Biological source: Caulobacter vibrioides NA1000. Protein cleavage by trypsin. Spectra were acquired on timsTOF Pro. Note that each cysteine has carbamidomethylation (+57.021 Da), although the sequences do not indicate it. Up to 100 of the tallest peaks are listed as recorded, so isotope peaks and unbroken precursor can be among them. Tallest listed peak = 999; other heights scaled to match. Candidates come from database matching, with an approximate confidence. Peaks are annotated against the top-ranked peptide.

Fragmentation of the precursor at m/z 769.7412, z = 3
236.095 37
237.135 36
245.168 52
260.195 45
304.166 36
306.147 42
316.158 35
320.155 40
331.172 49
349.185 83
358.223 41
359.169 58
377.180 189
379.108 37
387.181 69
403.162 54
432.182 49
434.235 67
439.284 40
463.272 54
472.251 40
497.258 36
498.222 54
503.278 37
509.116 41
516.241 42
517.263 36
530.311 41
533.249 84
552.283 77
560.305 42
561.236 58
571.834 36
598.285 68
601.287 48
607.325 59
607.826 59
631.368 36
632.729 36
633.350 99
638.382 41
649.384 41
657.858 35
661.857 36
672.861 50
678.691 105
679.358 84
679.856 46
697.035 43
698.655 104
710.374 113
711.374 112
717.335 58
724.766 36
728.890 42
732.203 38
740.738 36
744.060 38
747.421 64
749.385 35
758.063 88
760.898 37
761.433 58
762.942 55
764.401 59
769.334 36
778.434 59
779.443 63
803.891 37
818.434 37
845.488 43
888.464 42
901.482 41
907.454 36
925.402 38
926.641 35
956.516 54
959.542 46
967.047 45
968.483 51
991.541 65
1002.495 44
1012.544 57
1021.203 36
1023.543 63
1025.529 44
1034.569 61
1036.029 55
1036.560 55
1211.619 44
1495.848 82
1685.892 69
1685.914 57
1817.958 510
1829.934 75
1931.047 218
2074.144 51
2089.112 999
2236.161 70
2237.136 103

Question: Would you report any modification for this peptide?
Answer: None to report.

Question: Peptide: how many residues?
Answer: Peptide length = 21 residues.

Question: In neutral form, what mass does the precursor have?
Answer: Multiplying (m/z − 1.00728) by 3 gives a neutral mass of 2306.202 Da.

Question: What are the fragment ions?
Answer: y2+ = 260.20; y4+ = 503.28; y5+ = 631.37; y9+ = 1034.57; y12++ = 679.36; y13++ = 728.89; y14++ = 778.43; y16+ = 1817.96; y17+ = 1931.05; y19+ = 2089.11; y19+++ = 697.04; y20+ = 2236.16; b4+ = 377.18; b13++ = 672.86; y15-NH3+ = 1685.89; y19-H2O++ = 1036.03; y19-NH3++ = 1036.56; b4-H2O+ = 359.17; b5-H2O+ = 472.25; a4+ = 349.19; y12++ M+1 = 679.86

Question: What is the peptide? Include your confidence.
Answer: AFGTIDFVVHSVAFANKNELK (99%)